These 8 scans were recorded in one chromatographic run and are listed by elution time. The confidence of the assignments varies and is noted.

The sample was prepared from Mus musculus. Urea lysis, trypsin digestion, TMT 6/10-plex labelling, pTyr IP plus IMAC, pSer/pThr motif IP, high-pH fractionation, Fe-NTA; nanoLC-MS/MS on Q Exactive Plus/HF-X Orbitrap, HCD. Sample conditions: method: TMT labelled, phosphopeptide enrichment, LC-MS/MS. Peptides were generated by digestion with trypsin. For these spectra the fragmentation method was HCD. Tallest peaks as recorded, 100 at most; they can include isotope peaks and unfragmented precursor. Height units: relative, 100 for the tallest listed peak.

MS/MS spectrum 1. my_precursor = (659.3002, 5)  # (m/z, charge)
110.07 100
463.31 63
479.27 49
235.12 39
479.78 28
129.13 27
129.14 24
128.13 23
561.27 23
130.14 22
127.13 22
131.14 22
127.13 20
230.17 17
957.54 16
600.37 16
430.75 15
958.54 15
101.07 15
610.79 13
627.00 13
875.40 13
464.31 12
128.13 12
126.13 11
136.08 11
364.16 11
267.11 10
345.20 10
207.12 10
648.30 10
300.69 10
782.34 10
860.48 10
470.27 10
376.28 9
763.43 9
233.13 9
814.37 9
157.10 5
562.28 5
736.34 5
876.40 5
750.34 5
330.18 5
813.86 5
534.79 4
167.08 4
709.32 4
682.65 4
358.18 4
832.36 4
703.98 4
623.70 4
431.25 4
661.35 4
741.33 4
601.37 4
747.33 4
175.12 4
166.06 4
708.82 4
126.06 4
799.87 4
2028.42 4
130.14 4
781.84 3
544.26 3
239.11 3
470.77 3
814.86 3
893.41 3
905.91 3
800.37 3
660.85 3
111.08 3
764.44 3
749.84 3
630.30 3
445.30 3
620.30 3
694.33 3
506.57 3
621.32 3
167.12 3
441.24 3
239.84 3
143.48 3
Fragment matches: 376.28 y1 +K(+229.16), 463.31 y2 +S, 600.37 y3 +H, 300.69 y3(2+), 763.43 y4 +Y, 860.48 y5 +P, 430.75 y5(2+), 957.54 y6 +P, 479.27 y6(2+), 345.20 b1 +(+229.16)-D, 561.27 b3 +TD, 648.30 b4 +S, 893.41 b7 +TGS, 445.30 y2-H2O, 470.27 y6-H2O(2+), 534.79 y7-H2O(2+), 630.30 b4-H2O, 875.40 b7-H2O, 781.84 b13-H2O(2+), 782.34 b13-NH3(2+), 207.12 int. PH-CO, 235.12 int. PH, 239.11 int. HE-CO, 267.11 int. HE, 358.18 int. PPY, 364.16 int. PHE, 101.07 Q immonium, 110.07 H immonium, 136.08 Y immonium, 230.17 intact tag, 126.13 tag reporter, 127.13 tag reporter, 127.13 tag reporter, 128.13 tag reporter, 128.13 tag reporter, 129.13 tag reporter, 129.14 tag reporter, 130.14 tag reporter, 130.14 tag reporter, 131.14 tag reporter, 111.08 H immonium isotope, 431.25 y5(2+) isotope, 464.31 y2 isotope, 470.77 y6-H2O(2+) isotope, 479.78 y6(2+) isotope, 562.28 b3 isotope, 601.37 y3 isotope, 876.40 b7-H2O isotope, 958.54 y6 isotope
Possible peptides:
#1 (+229.16)-DTDSTGSPDRDGM(+15.99)QPS(+79.97)PHEPPYHSK(+229.16) - 55%
#2 (+229.16)-DTDSTGS(+79.97)PDRDGM(+15.99)QPSPHEPPYHSK(+229.16) - 25%
#3 (+229.16)-DTDST(+79.97)GSPDRDGM(+15.99)QPSPHEPPYHSK(+229.16) - 5%

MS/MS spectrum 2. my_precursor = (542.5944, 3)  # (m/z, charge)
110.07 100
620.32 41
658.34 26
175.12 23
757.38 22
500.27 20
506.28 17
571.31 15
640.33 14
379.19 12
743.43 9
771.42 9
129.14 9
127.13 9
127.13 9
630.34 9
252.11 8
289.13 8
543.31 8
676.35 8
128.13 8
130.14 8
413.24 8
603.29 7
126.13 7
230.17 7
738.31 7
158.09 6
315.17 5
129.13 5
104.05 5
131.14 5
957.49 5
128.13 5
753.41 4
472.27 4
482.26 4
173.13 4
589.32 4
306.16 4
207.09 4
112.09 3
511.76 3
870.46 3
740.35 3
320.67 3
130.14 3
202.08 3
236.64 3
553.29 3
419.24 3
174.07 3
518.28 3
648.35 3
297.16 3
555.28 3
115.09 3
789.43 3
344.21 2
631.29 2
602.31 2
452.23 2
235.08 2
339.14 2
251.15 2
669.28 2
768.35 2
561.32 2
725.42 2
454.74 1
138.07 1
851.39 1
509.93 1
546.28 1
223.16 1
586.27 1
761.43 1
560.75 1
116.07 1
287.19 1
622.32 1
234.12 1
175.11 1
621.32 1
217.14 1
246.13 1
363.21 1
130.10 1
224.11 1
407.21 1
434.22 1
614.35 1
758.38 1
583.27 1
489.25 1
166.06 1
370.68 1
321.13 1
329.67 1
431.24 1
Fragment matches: 175.12 y1 +R, 306.16 y2 +M, 419.24 y3 +L, 506.28 y4 +S, 620.32 y5 +N, 757.38 y6 +H, 379.19 y6(2+), 870.46 y7 +L, 957.49 y8 +S, 287.19 b1 +(+229.16)-G, 344.21 b2 +G, 669.28 b5 +S(+79.97)SA, 560.75 b9(2+), 158.09 y1-NH3, 289.13 y2-NH3, 489.25 y4-NH3, 602.31 y5-H2O, 603.29 y5-NH3, 740.35 y6-NH3, 370.68 y6-NH3(2+), 413.24 b3-H3PO4, 500.27 b4-H3PO4, 571.31 b5-H3PO4, 658.34 b6-H3PO4, 738.31 b6-H2O, 771.42 b7-H3PO4, 851.39 b7-H2O, 454.74 b8-H3PO4(2+), 511.76 b9-H3PO4(2+), 555.28 b10-H3PO4(2+), 509.93 parent-H3PO4(3+), 202.08 int. NS, 223.16 int. LH-CO, 224.11 int. HN-CO, 251.15 int. LH, 252.11 int. HN, 297.16 int. NSL-H2O, 315.17 int. NSL, 321.13 int. HNS-H2O, 339.14 int. HNS, 452.23 int. SLHN, 104.05 M immonium, 110.07 H immonium, 112.09 R-NH3 immonium, 230.17 intact tag, 126.13 tag reporter, 127.13 tag reporter, 127.13 tag reporter, 128.13 tag reporter, 128.13 tag reporter, 129.13 tag reporter, 129.14 tag reporter, 130.14 tag reporter, 130.14 tag reporter, 131.14 tag reporter, 621.32 y5 isotope, 758.38 y6 isotope
Possible peptides:
#1 (+229.16)-GGS(+79.97)SASLHNSLMR - 85%
#2 (+229.16)-GGSS(+79.97)ASLHNSLMR - 15%
Formula: C60[13C]4H110N20[15N]O24PS
Calculated monoisotopic mass: 1624.7595 Da

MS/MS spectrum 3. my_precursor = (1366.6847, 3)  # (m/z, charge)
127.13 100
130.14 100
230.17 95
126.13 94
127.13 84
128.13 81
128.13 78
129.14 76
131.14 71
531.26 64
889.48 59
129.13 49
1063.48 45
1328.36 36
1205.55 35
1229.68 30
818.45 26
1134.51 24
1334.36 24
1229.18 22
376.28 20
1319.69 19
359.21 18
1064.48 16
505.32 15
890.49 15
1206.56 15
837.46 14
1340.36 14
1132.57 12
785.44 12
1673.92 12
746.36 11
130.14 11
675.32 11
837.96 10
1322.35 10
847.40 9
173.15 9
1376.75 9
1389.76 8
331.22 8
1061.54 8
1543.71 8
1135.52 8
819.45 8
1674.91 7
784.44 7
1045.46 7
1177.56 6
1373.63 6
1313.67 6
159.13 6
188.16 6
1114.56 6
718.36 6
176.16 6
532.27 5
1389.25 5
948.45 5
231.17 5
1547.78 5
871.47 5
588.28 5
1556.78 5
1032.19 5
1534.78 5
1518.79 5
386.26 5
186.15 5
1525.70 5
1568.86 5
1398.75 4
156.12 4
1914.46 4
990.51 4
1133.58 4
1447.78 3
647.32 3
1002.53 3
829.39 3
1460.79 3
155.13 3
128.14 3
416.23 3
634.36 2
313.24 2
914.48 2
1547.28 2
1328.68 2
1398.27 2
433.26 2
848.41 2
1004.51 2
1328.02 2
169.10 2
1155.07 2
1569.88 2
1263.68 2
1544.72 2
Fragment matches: 376.28 y1 +K(+229.16), 505.32 y2 +E, 634.36 y3 +E, 818.45 y5 +PS, 889.48 y6 +A, 1004.51 y7 +D, 1061.54 y8 +G, 1132.57 y9 +A, 1673.92 y12 +PSK(+229.16), 837.46 y12(2+), 1229.18 y17(2+), 359.21 b1 +(+229.16)-E, 416.23 b2 +G, 531.26 b3 +D, 588.28 b4 +G, 675.32 b5 +S, 746.36 b6 +A, 847.40 b7 +T, 948.45 b8 +T, 1063.48 b9 +D, 1134.51 b10 +A, 1205.55 b11 +A, 1373.63 b13 +PA, 1547.78 b25(2+), 871.47 y6-H2O, 1114.56 y9-H2O, 1263.68 y18-H3PO4(2+), 1398.27 y21-H3PO4(2+), 829.39 b7-H2O, 1045.46 b9-H2O, 1543.71 b15-H3PO4, 331.22 a1, 647.32 a5, 718.36 a6, 1177.56 a11, 169.10 int. AP, 784.44 int. PK(+229.16)AEE, 785.44 int. PSK(+229.16)AGD, 230.17 intact tag, 126.13 tag reporter, 127.13 tag reporter, 127.13 tag reporter, 128.13 tag reporter, 128.13 tag reporter, 128.14 tag reporter, 129.13 tag reporter, 129.14 tag reporter, 130.14 tag reporter, 130.14 tag reporter, 131.14 tag reporter, 231.17 intact tag isotope, 532.27 b3 isotope, 819.45 y5 isotope, 837.96 y12(2+) isotope, 848.41 b7 isotope, 890.49 y6 isotope, 1064.48 b9 isotope, 1133.58 y9 isotope, 1135.52 b10 isotope, 1206.56 b11 isotope, 1229.68 y17(2+) isotope, 1544.72 b15-H3PO4 isotope, 1674.91 y12 isotope
Possible peptides:
#1 (+229.16)-EGDGSATTDAAPATS(+79.97)PK(+229.16)AEEPSK(+229.16)AGDAPSEEK(+229.16) - 95%
Formula: C158[13C]16H282N39[15N]4O67P
Calculated monoisotopic mass: 4097.0137 Da

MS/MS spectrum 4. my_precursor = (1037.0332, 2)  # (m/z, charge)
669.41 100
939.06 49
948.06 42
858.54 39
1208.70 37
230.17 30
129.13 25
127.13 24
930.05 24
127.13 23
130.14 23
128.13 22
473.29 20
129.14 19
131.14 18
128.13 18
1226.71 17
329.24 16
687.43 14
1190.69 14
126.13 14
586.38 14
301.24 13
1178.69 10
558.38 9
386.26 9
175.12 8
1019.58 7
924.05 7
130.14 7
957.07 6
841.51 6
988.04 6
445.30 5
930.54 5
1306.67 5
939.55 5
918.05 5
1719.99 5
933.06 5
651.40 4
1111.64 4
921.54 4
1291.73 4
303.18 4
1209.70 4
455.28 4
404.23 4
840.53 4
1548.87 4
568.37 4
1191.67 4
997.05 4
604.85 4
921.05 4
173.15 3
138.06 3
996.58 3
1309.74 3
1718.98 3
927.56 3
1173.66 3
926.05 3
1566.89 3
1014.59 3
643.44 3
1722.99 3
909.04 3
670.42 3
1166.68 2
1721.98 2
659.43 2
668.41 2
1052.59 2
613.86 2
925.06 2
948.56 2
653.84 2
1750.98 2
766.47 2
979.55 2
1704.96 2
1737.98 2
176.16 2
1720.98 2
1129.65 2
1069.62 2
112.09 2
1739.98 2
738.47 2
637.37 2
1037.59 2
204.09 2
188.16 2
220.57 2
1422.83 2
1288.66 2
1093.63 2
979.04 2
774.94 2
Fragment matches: 175.12 y1 +R, 303.18 y2 +Q, 404.23 y3 +T, 858.54 y5 +PK(+229.16), 1306.67 y9, 653.84 y9(2+), 329.24 b1 +(+229.16)-V, 386.26 b2 +G, 473.29 b3 +S, 586.38 b4 +L, 840.53 y5-H2O, 841.51 y5-NH3, 927.56 y6-H3PO4, 1014.59 y7-H3PO4, 1111.64 y8-H3PO4, 1208.70 y9-H3PO4, 1288.66 y9-H2O, 604.85 y9-H3PO4(2+), 455.28 b3-H2O, 568.37 b4-H2O, 669.41 b5-H3PO4, 766.47 b6-H3PO4, 301.24 a1, 445.30 a3, 558.38 a4, 988.04 parent-H3PO4(2+), 112.09 R-NH3 immonium, 230.17 intact tag, 126.13 tag reporter, 127.13 tag reporter, 127.13 tag reporter, 128.13 tag reporter, 128.13 tag reporter, 129.13 tag reporter, 129.14 tag reporter, 130.14 tag reporter, 130.14 tag reporter, 131.14 tag reporter, 670.42 b5-H3PO4 isotope, 1209.70 y9-H3PO4 isotope
Possible peptides:
#1 (+229.16)-VGSLT(+79.97)PPSS(+79.97)PK(+229.16)TQR - 95%
Formula: C78[13C]8H149N21[15N]2O31P2
Calculated monoisotopic mass: 2072.0474 Da

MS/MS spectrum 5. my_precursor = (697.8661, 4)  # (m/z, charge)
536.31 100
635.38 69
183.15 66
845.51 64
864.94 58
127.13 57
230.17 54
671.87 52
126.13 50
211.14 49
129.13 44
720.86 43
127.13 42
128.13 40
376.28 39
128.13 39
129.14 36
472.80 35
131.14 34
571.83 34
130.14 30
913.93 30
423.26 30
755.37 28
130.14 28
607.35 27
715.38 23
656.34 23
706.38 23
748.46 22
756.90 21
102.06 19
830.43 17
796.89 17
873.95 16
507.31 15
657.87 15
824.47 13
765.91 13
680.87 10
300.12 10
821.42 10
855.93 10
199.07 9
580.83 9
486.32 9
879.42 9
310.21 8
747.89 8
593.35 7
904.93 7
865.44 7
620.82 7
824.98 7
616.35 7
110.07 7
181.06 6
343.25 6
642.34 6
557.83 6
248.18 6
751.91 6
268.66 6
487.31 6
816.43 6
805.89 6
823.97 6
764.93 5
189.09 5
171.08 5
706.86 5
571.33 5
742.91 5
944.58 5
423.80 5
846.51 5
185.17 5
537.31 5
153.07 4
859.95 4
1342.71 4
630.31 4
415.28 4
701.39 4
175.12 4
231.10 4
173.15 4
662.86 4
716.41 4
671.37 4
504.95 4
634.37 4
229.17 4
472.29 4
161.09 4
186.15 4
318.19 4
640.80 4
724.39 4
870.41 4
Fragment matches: 376.28 y1 +K(+229.16), 536.31 y2 +C(+57.02), 268.66 y2(2+), 635.38 y3 +V, 318.19 y3(2+), 748.46 y4 +L, 845.51 y5 +P, 423.26 y5(2+), 580.83 y8(2+) +ESV, 343.25 b1 +(+229.16)-L, 415.28 b3(2+) +K(+229.16)E, 944.58 b4 +D, 472.80 b4(2+), 620.82 b6(2+) +S(+79.97)E, 656.34 b7(2+) +A, 720.86 b8(2+) +E, 879.42 b11(2+) +STE, 507.31 b5-H3PO4(2+), 571.83 b6-H3PO4(2+), 607.35 b7-H3PO4(2+), 671.87 b8-H3PO4(2+), 715.38 b9-H3PO4(2+), 755.37 b9-H2O(2+), 765.91 b10-H3PO4(2+), 805.89 b10-H2O(2+), 830.43 b11-H3PO4(2+), 870.41 b11-H2O(2+), 873.95 b12-H3PO4(2+), 913.93 b12-H2O(2+), 161.09 int. ST-CO, 171.08 int. ST-H2O, 183.15 int. PL-CO, 189.09 int. ST, 211.14 int. PL, 231.10 int. TE, 310.21 int. VPL, 102.06 E immonium, 230.17 intact tag, 126.13 tag reporter, 127.13 tag reporter, 127.13 tag reporter, 128.13 tag reporter, 128.13 tag reporter, 129.13 tag reporter, 129.14 tag reporter, 130.14 tag reporter, 130.14 tag reporter, 131.14 tag reporter, 537.31 y2 isotope, 846.51 y5 isotope
Possible peptides:
#1 (+229.16)-LK(+229.16)EDS(+79.97)EAESTESVPLVC(+57.02)K(+229.16) - 99%
Formula: C108[13C]12H202N24[15N]3O43PS
Calculated monoisotopic mass: 2787.4222 Da

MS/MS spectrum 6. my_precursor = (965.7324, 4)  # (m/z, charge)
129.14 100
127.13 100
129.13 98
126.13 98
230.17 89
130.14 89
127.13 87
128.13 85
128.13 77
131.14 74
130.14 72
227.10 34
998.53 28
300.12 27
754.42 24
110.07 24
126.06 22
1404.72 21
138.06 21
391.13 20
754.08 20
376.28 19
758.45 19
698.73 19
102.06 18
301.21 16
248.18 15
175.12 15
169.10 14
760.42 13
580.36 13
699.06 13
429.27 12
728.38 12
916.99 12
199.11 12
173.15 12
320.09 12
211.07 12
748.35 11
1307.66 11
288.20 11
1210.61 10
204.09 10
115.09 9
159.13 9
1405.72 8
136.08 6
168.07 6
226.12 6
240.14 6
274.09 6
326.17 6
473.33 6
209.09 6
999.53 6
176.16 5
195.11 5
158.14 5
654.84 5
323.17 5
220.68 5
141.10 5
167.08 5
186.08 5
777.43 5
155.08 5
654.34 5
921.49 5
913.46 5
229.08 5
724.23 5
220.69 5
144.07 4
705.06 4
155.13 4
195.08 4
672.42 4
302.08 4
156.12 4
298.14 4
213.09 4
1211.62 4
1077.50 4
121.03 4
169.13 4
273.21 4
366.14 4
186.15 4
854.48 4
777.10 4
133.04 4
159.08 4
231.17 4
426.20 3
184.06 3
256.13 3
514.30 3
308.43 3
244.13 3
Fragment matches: 175.12 y1 +R, 288.20 y2 +I, 514.30 y4 +PE, 854.48 y8, 998.53 y10 +GS, 1210.61 y12 +PD, 1307.66 y13 +P, 654.34 y13(2+), 1404.72 y14 +P, 301.21 b1 +(+229.16)-A, 429.27 b2 +Q, 728.38 b5 +PSD, 913.46 b7 +NA, 273.21 a1, 102.06 E immonium, 230.17 intact tag, 126.13 tag reporter, 127.13 tag reporter, 127.13 tag reporter, 128.13 tag reporter, 128.13 tag reporter, 129.13 tag reporter, 129.14 tag reporter, 130.14 tag reporter, 130.14 tag reporter, 131.14 tag reporter, 231.17 intact tag isotope, 654.84 y13(2+) isotope, 999.53 y10 isotope, 1211.62 y12 isotope, 1405.72 y14 isotope
Possible peptides:
#1 (+229.16)-AQPSDNAPEK(+229.16)GNK(+229.16)S(+79.97)PS(+79.97)PPPDGSPAATPEIR - 90%
Formula: C151[13C]12H264N41[15N]3O59P2
Calculated monoisotopic mass: 3858.8799 Da

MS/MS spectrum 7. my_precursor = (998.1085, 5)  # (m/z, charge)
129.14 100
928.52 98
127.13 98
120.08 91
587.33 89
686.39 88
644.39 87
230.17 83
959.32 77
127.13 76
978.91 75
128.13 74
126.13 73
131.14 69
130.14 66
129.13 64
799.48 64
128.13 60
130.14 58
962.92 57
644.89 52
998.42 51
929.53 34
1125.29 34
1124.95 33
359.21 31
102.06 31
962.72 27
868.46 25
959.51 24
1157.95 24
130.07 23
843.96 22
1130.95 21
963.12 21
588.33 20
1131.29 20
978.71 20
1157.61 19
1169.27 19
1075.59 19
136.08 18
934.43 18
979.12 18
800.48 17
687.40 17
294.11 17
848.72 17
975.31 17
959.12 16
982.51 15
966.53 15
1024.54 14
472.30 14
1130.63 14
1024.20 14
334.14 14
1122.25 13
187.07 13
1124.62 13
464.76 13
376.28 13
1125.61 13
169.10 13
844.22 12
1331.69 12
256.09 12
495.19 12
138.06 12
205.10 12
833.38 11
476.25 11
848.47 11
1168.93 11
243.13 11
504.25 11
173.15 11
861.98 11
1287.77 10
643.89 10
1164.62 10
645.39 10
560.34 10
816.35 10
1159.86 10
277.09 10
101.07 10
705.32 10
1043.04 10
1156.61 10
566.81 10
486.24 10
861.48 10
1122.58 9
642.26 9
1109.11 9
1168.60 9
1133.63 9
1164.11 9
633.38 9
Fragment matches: 376.28 y1 +K(+229.16), 633.38 y3 +EQ, 560.34 y5(2+) +K(+229.16)E, 1287.77 y7 +PA, 644.39 y7(2+), 359.21 b1 +(+229.16)-E, 472.30 b2 +I, 587.33 b3 +D, 686.39 b4 +V, 799.48 b5 +L, 928.52 b6 +E, 1075.59 b7 +F, 1157.61 y17-H3PO4(2+), 334.14 int. EFG, 101.07 Q immonium, 102.06 E immonium, 120.08 F immonium, 230.17 intact tag, 126.13 tag reporter, 127.13 tag reporter, 127.13 tag reporter, 128.13 tag reporter, 128.13 tag reporter, 129.13 tag reporter, 129.14 tag reporter, 130.14 tag reporter, 130.14 tag reporter, 131.14 tag reporter, 588.33 b3 isotope, 644.89 y7(2+) isotope, 645.39 y7(2+) 2nd isotope, 687.40 b4 isotope, 800.48 b5 isotope, 929.53 b6 isotope
Possible peptides:
#1 (+229.16)-EIDVLEFGESAPAASK(+229.16)ENSAAPS(+79.97)PGRPQSAS(+79.97)PAK(+229.16)EEQK(+229.16) - 35%
#2 (+229.16)-EIDVLEFGESAPAASK(+229.16)ENSAAPSPGRPQS(+79.97)AS(+79.97)PAK(+229.16)EEQK(+229.16) - 15%
#3 (+229.16)-EIDVLEFGESAPAASK(+229.16)ENSAAPS(+79.97)PGRPQS(+79.97)ASPAK(+229.16)EEQK(+229.16) - 10%
#4 (+229.16)-EIDVLEFGESAPAASK(+229.16)ENS(+79.97)AAPSPGRPQSAS(+79.97)PAK(+229.16)EEQK(+229.16) - 5%
#5 other - 35%

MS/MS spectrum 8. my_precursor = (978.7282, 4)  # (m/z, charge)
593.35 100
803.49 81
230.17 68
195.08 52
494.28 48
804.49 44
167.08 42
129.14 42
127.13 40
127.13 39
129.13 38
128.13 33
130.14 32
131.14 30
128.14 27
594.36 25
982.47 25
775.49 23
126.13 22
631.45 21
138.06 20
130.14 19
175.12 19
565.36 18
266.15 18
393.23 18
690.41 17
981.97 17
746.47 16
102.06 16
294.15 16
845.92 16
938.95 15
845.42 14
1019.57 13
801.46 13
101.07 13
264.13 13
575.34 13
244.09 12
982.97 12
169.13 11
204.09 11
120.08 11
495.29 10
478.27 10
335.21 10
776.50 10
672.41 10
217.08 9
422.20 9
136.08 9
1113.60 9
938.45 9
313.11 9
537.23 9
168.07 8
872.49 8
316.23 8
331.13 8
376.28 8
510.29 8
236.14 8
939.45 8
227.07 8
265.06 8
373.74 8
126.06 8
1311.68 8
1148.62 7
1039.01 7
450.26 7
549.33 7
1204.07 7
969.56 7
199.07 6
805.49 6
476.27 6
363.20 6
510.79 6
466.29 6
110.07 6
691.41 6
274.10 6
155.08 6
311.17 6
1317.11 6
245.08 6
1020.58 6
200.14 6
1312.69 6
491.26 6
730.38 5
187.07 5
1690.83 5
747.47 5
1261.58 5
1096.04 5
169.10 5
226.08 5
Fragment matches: 175.12 y1 +R, 631.45 y3 +K(+229.16)V, 316.23 y3(2+), 746.47 y4 +D, 373.74 y4(2+), 1019.57 y7 +GTD, 510.29 y7(2+), 1148.62 y8 +E, 1311.68 y9 +Y, 845.42 y13(2+), 938.45 y15(2+) +GE, 981.97 y16(2+) +S, 393.23 b1 +(+229.16)-Y, 494.28 b2 +T, 593.35 b3 +V, 690.41 b4 +P, 803.49 b5 +L, 476.27 b2-H2O, 575.34 b3-H2O, 969.56 b7-H3PO4, 466.29 a2, 565.36 a3, 775.49 a5, 187.07 int. GE, 199.07 int. SE-H2O, 217.08 int. SE, 244.09 int. QD, 265.06 int. PS(+79.97), 274.10 int. SGE, 313.11 int. QDS-H2O, 331.13 int. QDS, 101.07 Q immonium, 102.06 E immonium, 120.08 F immonium, 136.08 Y immonium, 230.17 intact tag, 126.13 tag reporter, 127.13 tag reporter, 127.13 tag reporter, 128.13 tag reporter, 128.14 tag reporter, 129.13 tag reporter, 129.14 tag reporter, 130.14 tag reporter, 130.14 tag reporter, 131.14 tag reporter, 495.29 b2 isotope, 510.79 y7(2+) isotope, 594.36 b3 isotope, 691.41 b4 isotope, 747.47 y4 isotope, 776.50 a5 isotope, 804.49 b5 isotope, 805.49 b5 2nd isotope, 845.92 y13(2+) isotope, 938.95 y15(2+) isotope, 939.45 y15(2+) 2nd isotope, 982.47 y16(2+) isotope, 982.97 y16(2+) 2nd isotope, 1020.58 y7 isotope, 1312.69 y9 isotope
Possible peptides:
#1 (+229.16)-YTVPLPS(+79.97)PVQDSENLSGESGSFYEGTDDK(+229.16)VR - 95%
Formula: C162[13C]8H262N39[15N]2O62P
Calculated monoisotopic mass: 3910.8556 Da